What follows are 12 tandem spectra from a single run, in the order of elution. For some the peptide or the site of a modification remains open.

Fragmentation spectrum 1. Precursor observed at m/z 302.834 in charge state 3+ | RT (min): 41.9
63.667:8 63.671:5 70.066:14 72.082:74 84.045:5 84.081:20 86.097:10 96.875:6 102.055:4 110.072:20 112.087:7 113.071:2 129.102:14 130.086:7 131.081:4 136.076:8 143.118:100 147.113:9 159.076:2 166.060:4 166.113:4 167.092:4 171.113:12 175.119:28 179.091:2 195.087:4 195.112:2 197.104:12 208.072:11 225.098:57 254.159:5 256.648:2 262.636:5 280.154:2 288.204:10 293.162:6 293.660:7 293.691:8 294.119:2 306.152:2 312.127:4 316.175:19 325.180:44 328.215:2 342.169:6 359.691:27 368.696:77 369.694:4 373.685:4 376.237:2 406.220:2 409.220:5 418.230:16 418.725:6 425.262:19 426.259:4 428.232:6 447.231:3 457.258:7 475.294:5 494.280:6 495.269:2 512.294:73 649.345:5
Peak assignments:
ion	m/z
y1	175.119
y2	288.204
y3	425.262
y4	512.294
y4²⁺	256.648
y5²⁺	325.180
y6²⁺	368.696
y7²⁺	418.230
b2	171.113
y4-H2O	494.280
y4-NH3	495.269
y5-H2O²⁺	316.175
y6-H2O²⁺	359.691
a2	143.118
internal-SH-CO	197.104
internal-SH	225.098
immonium V	72.082
immonium L/I	86.097
immonium H	110.072
immonium R-NH3	112.087
Candidate: AVSHSHIR, probability 99%
Modifications: none
Calculated monoisotopic mass: 905.4831 Da
Backbone bonds with an ion: 7 of 7
Observed mass: 905.480 Da

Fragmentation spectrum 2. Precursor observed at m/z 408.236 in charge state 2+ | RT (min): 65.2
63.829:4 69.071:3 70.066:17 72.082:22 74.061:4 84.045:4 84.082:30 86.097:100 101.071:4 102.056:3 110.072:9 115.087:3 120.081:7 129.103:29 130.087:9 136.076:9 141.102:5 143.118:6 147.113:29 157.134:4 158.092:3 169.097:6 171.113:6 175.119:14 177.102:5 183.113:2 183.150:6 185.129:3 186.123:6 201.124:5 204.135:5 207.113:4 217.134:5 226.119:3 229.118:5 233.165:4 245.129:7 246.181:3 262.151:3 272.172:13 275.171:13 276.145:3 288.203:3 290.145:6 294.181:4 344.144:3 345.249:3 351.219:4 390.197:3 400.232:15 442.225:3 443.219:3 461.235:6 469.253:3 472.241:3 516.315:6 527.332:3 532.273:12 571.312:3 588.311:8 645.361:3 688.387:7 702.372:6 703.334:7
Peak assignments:
ion	m/z
y1	147.113
y3	390.197
y4	461.235
y5	532.273
y6	645.361
y7	702.372
b2	171.113
y1-H2O	129.103
y1-NH3	130.087
y2-NH3	201.124
y4-H2O	443.219
a2	143.118
immonium K-NH3	84.082
immonium L/I	86.097
Candidate: LGIAAD[Carbamidomethyl]AK, probability 30%; LGIAADAK[Carbamidomethyl], probability 10%
The site of the modification is ambiguous.
Observed mass: 814.457 Da

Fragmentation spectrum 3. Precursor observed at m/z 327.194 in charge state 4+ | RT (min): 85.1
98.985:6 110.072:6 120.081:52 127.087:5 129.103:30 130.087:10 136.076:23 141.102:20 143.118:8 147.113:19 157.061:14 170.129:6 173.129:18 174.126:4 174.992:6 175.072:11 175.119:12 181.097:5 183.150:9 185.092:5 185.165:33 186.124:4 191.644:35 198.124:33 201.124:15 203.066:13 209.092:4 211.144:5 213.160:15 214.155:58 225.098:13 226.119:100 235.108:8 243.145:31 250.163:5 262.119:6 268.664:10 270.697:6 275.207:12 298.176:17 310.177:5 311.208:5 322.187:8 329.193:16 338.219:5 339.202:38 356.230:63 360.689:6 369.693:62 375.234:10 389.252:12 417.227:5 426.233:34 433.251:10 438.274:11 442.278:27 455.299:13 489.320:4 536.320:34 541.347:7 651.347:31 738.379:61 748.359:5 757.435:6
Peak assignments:
ion	m/z
y1	147.113
y2	275.207
y3	389.252
y4	536.320
y4²⁺	268.664
y5	651.347
y6	738.379
y6²⁺	369.693
y7²⁺	426.233
b2	243.145
b3	356.230
b4	455.299
y1-H2O	129.103
y1-NH3	130.087
y6-H2O²⁺	360.689
y7-H2O²⁺	417.227
b2-NH3	226.119
b3-H2O	338.219
b3-NH3	339.202
b4-NH3	438.274
internal-LS-CO	173.129
internal-SD-CO	175.072
internal-LV-CO	185.165
internal-LS	201.124
internal-SD	203.066
internal-LV	213.160
internal-FN	262.119
immonium F	120.081
Candidate: [Carbamidomethyl]-GKLVLSDFNKK, probability 40%; GK[Carbamidomethyl]LVLSDFNKK, probability 30%
The site of the modification is ambiguous.
Observed mass: 1304.747 Da

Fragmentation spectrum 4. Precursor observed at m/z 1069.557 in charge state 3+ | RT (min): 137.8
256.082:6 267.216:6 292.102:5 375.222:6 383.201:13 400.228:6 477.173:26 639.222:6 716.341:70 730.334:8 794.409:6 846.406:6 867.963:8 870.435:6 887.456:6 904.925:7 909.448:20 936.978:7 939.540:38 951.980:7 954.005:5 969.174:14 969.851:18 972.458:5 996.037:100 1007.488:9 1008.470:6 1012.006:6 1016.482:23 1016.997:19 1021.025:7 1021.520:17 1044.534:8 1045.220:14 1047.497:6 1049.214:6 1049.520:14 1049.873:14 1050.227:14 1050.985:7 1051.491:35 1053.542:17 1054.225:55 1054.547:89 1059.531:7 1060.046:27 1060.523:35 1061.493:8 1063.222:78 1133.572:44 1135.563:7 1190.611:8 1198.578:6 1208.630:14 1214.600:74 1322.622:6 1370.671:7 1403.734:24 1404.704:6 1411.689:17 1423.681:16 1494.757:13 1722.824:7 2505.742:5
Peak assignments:
ion	m/z
y3	400.228
y8	939.540
y9	1054.547
y18²⁺	996.037
y19²⁺	1053.542
y25²⁺	1403.734
y26³⁺	969.174
b11	1214.600
b13	1370.671
b21²⁺	1133.572
y3-NH3	383.201
y19-H2O²⁺	1044.534
precursor-NH3³⁺	1063.222
Candidate: AVEVTNVTREDGVTPTPVREDILNQAPQR selected as M+2, probability 90%
Modifications: none
Calculated monoisotopic mass: 3203.6535 Da
Backbone bonds with an ion: 8 of 28
Observed mass: 3205.649 Da (M+2 peak)

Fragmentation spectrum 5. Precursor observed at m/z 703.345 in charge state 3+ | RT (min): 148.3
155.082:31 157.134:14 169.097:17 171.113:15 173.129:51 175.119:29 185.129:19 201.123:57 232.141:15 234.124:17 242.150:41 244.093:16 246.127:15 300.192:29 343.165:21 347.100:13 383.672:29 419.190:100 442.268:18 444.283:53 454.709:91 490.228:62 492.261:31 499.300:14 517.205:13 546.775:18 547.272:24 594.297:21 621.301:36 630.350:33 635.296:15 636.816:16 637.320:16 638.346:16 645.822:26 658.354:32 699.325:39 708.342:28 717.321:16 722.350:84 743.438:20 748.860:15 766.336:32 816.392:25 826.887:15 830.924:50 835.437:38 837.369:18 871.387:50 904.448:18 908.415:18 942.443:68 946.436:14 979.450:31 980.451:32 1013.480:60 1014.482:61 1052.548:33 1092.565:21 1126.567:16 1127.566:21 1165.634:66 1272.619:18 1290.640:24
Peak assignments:
ion	m/z
y1	175.119
y4	492.261
y5	621.301
y6	722.350
y7	835.437
y12	1290.640
y12²⁺	645.822
b2	201.123
b3	300.192
b5	442.268
b7	717.321
b8	816.392
y6-CH4SO	658.354
y12-H2O	1272.619
y12-H2O²⁺	636.816
a2	173.129
internal-VAA	242.150
internal-AC[Carbamidomethyl]D	347.100
y12-H2O²⁺ isotope	637.320
Candidate: SLVAAC[Carbamidomethyl]DVPAGTEITEAM[Oxidation]VR selected as M+2, probability 99%
Modifications: carbamidomethylation on C6 and oxidation on M18
Calculated monoisotopic mass: 2105.0133 Da
Backbone bonds with an ion: 10 of 19
Observed mass: 2107.013 Da (M+2 peak)

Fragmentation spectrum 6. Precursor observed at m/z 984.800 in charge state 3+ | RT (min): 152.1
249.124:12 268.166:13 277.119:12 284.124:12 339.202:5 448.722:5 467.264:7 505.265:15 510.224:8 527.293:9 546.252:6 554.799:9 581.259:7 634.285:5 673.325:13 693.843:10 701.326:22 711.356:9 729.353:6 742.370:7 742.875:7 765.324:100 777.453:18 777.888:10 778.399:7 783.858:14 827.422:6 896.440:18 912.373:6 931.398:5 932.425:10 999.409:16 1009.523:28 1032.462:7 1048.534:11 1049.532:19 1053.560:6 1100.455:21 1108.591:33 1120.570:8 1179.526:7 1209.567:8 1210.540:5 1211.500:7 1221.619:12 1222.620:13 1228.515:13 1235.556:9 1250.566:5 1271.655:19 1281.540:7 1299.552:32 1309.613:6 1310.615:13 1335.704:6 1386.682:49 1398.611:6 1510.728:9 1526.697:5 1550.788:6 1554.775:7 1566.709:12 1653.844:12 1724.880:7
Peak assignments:
ion	m/z
y4	510.224
y5	581.259
y7	912.373
y8	999.409
y9	1100.455
y10	1228.515
y11	1299.552
y12	1398.611
y14	1566.709
y14²⁺	783.858
b7	711.356
b9	896.440
b9²⁺	448.722
b10	1009.523
b10²⁺	505.265
b11	1108.591
b11²⁺	554.799
b12	1271.655
b13	1386.682
b13²⁺	693.843
b14²⁺	742.370
b15	1554.775
b15²⁺	777.888
b16	1653.844
b16²⁺	827.422
b17	1724.880
y6-H2O	765.324
y11-CH4SO	1235.556
y11-H2O	1281.540
y22-NH3²⁺	1250.566
internal-PAV	268.166
internal-DPA	284.124
internal-PAVA	339.202
internal-PAVAQ	467.264
b14²⁺ isotope	742.875
Candidate: ALGGHFQGQLVYDPAVAQTSEW[Oxidation]ADM[Oxidation]TK, probability 75%
Observed mass: 2951.378 Da

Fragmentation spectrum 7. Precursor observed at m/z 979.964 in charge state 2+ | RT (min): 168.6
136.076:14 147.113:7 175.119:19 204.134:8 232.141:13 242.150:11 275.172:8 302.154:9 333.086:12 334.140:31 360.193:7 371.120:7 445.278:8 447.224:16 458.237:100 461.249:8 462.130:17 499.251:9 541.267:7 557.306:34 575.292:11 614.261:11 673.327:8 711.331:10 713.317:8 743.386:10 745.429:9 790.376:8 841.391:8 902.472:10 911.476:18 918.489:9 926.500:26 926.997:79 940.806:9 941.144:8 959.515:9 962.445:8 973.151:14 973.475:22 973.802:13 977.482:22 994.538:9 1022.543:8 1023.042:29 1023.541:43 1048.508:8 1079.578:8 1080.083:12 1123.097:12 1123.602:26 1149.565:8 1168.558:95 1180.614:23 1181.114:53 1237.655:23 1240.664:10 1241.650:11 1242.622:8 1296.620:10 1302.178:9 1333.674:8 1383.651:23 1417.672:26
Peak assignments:
ion	m/z
y1	175.119
y2	232.141
y4	458.237
y5	557.306
y6	743.386
y8	911.476
y10	1168.558
y11	1296.620
y12	1383.651
b3	334.140
b4	447.224
b7	790.376
internal-PC[Carbamidomethyl]PAWV	711.331
Candidate: ADFLQSQPC[Carbamidomethyl]PAWVPEGR selected as M+1, probability 99%
Modifications: carbamidomethylation on C9
Calculated monoisotopic mass: 1956.9152 Da
Backbone bonds with an ion: 11 of 16
Observed mass: 1957.913 Da (M+1 peak)

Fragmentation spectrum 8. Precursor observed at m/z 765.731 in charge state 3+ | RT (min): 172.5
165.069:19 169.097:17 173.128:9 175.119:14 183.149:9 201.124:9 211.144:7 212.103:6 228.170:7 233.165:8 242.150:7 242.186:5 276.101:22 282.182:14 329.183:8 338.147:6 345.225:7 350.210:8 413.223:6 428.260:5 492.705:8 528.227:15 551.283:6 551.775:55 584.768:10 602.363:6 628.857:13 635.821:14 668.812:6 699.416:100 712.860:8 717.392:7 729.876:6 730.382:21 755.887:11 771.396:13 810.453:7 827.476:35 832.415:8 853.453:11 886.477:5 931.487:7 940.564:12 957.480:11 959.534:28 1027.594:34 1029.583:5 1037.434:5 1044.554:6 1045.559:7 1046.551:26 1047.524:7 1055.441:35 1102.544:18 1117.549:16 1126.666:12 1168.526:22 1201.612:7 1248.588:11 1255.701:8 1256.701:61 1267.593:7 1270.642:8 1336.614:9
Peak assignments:
ion	m/z
y1	175.119
y6	602.363
y7	699.416
y7²⁺	350.210
y8	827.476
y9	940.564
y10	1027.594
y11	1126.666
b3	338.147
b9²⁺	492.705
b10	1055.441
b10²⁺	528.227
b11	1168.526
b11²⁺	584.768
b12	1267.593
y8-NH3	810.453
b10-H2O	1037.434
b13-H2O	1336.614
b13-H2O²⁺	668.812
internal-GAL	242.150
internal-SIQ	329.183
Candidate: EHAPFDTEGALVSIQPGTGLVR selected as M+1, probability 90%
Modifications: none
Calculated monoisotopic mass: 2293.1703 Da
Backbone bonds with an ion: 10 of 21
Observed mass: 2294.171 Da (M+1 peak)

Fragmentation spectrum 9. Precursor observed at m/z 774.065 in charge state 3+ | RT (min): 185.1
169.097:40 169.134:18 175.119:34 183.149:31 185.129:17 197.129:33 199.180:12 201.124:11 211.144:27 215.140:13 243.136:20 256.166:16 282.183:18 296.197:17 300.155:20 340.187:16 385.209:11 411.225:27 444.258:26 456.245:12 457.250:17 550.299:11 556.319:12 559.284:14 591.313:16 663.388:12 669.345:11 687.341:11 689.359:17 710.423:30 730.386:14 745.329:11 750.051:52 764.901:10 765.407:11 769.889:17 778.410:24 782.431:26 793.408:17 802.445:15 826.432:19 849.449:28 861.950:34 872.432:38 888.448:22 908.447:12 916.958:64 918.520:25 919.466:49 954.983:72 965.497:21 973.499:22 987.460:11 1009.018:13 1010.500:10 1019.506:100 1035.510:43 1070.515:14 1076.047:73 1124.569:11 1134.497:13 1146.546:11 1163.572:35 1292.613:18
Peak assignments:
ion	m/z
y1	175.119
y5	669.345
y6	782.431
y9²⁺	591.313
y12²⁺	769.889
y13²⁺	826.432
y14²⁺	861.950
y15²⁺	919.466
y16²⁺	954.983
y17²⁺	1019.506
y18²⁺	1076.047
y19²⁺	1124.569
y19³⁺	750.051
b2	169.097
b3	282.183
b4	411.225
y6-NH3	765.407
y17-H2O²⁺	1010.500
internal-DAI	300.155
internal-PLE	340.187
Candidate: APLEADAIELDRQDLPNPWR selected as M+1, probability 99%
Modifications: none
Calculated monoisotopic mass: 2318.1655 Da
Backbone bonds with an ion: 12 of 19
Observed mass: 2319.173 Da (M+1 peak)

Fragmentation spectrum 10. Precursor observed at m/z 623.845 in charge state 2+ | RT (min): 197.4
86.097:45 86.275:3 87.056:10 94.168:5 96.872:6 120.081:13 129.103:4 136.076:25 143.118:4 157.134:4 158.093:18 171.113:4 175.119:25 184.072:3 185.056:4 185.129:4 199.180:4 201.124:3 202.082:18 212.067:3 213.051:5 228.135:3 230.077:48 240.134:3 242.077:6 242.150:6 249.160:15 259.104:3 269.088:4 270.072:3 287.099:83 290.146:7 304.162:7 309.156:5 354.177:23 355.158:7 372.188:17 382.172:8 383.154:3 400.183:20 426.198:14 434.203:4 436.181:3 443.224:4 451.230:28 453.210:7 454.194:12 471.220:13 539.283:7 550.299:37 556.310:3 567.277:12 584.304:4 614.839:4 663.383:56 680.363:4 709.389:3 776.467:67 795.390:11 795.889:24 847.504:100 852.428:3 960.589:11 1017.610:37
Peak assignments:
ion	m/z
y1	175.119
y2	304.162
y3	451.230
y4	550.299
y5	663.383
y6	776.467
y7	847.504
y8	960.589
y9	1017.610
b2	230.077
b3	287.099
b4	400.183
b5	471.220
b6	584.304
y1-NH3	158.093
y3-NH3	434.203
b2-H2O	212.067
b3-H2O	269.088
b4-H2O	382.172
b5-H2O	453.210
a2	202.082
a3	259.104
a4	372.188
a5	443.224
a6	556.310
precursor-H2O²⁺	614.839
internal-GL-CO	143.118
internal-LA-CO	157.134
internal-GL	171.113
internal-LA	185.129
internal-GLA	242.150
immonium L/I	86.097
immonium F	120.081
Candidate: GD[Carbamidomethyl]GLALLVFER, probability 55%; [Carbamidomethyl]-GDGLALLVFER, probability 5%
The site of the modification is ambiguous.
Observed mass: 1245.675 Da

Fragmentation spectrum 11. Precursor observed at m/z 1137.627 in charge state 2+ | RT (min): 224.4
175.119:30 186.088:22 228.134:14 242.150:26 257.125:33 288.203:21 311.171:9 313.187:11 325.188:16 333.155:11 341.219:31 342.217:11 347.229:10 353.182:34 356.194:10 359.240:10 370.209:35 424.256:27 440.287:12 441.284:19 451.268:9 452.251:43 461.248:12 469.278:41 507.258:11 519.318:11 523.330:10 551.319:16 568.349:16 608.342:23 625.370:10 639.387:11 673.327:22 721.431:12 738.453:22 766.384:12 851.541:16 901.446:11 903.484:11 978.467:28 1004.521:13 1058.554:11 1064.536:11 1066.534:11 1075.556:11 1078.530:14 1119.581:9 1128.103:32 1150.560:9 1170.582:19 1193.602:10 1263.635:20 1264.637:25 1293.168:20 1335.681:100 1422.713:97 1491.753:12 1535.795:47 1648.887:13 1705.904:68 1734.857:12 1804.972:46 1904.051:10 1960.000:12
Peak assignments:
ion	m/z
y3	347.229
y5	519.318
y9	1004.521
y10	1075.556
y12	1335.681
y13	1422.713
y14	1535.795
y15	1648.887
y16	1705.904
y17	1804.972
y18	1904.051
b2	186.088
b3	257.125
b4	370.209
b5	469.278
b6	568.349
b7	625.370
b8	738.453
b9	851.541
b4-NH3	353.182
b5-H2O	451.268
b5-NH3	452.251
b6-NH3	551.319
b7-NH3	608.342
b8-NH3	721.431
a4	342.217
a5	441.284
internal-GAL	242.150
internal-GALV	341.219
Candidate: QGALVVGLLSPYANEELTASLK selected as M+1, probability 99%
Modifications: none
Calculated monoisotopic mass: 2272.2315 Da
Backbone bonds with an ion: 13 of 21
Observed mass: 2273.239 Da (M+1 peak)

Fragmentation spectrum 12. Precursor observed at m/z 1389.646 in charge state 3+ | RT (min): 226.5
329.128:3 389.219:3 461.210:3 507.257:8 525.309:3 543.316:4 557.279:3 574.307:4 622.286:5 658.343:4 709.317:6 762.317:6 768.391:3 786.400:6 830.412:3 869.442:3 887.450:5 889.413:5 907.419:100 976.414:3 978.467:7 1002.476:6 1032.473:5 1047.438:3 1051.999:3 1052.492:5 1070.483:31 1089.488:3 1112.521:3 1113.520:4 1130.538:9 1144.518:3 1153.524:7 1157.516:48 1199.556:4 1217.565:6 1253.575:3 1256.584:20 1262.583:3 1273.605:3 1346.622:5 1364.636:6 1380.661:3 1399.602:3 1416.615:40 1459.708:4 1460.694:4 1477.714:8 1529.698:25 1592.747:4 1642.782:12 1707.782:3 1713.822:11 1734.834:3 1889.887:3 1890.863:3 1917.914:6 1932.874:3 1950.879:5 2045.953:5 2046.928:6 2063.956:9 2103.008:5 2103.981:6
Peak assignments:
ion	m/z
y4	507.257
y5	622.286
y6	709.317
y8	907.419
y9	1070.483
y10	1157.516
y11	1256.584
y12	1416.615
y13	1529.698
y14	1642.782
y15	1713.822
y17	1917.914
y18	2045.953
y19	2103.008
y19²⁺	1051.999
b6	543.316
b7	658.343
b8	786.400
b9	887.450
b10	1002.476
b11	1130.538
b12	1217.565
b13	1364.636
b14	1477.714
b15	1592.747
b16	1707.782
b19	2063.956
y8-H2O	889.413
b6-H2O	525.309
b8-H2O	768.391
b9-H2O	869.442
b11-H2O	1112.521
b12-H2O	1199.556
b13-H2O	1346.622
b14-H2O	1459.708
b14-NH3	1460.694
b19-NH3	2046.928
internal-GFAL	389.219
y19²⁺ isotope	1052.492
b11-H2O isotope	1113.520
Candidate: VLSGSVDQTDQSFLDDDQIGQGFALLC[Carbamidomethyl]VSYPTSDC[Carbamidomethyl]SIK selected as M+1, probability 95%
Modifications: carbamidomethylation on C27 and carbamidomethylation on C35
Calculated monoisotopic mass: 4164.9144 Da
Backbone bonds with an ion: 25 of 37
Observed mass: 4165.916 Da (M+1 peak)

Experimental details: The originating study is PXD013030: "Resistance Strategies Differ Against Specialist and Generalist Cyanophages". Recorded for this sample: organism: Synechococcus; treatment: cyanophage infection. Digested with trypsin. Spectra were recorded on Q Exactive using HCD fragmentation.